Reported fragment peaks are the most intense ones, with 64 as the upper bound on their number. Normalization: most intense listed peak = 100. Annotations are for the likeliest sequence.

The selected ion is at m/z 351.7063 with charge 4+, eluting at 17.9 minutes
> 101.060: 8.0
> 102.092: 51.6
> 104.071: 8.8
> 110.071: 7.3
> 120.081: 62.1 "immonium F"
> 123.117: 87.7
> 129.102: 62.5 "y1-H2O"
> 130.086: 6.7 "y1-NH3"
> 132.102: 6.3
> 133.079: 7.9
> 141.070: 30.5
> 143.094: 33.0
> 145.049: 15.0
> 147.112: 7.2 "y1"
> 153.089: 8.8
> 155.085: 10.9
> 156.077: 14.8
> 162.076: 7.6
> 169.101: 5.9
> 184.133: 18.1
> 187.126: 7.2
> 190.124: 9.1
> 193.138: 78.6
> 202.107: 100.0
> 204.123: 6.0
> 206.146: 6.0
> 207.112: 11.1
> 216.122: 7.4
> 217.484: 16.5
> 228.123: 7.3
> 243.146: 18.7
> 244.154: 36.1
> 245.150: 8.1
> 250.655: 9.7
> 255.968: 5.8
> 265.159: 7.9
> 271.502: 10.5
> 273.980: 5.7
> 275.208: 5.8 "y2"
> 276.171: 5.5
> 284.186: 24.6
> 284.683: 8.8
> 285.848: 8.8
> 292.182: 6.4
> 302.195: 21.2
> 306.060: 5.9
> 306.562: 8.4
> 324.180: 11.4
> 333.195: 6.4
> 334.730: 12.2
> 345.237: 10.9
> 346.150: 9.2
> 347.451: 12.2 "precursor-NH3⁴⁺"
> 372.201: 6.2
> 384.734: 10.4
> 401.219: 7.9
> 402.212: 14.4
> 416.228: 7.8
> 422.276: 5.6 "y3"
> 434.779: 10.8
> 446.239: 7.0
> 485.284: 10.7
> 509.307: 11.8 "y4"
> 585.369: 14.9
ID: KSFKLSGFSFKK
Match confidence: 90%
Calculated monoisotopic mass: 1402.7973 Da
Precursor error: -0.8 ppm
Share of listed intensity explained: 16%
Backbone bonds with an ion: 4 of 11
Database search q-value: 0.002
Precursor neutral mass: 1402.796 Da
Stretches of unproven order: K1-F8

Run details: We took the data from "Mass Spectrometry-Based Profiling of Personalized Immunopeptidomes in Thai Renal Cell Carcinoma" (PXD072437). Species of origin: Homo sapiens. The sample: material: kidney tumour tissue; clinical group: renal cell carcinoma; extract: HLA class I immunopeptides (W6/32 immunoprecipitation); fraction: 4. Protease: none. Acquisition instrument: Q Exactive HF.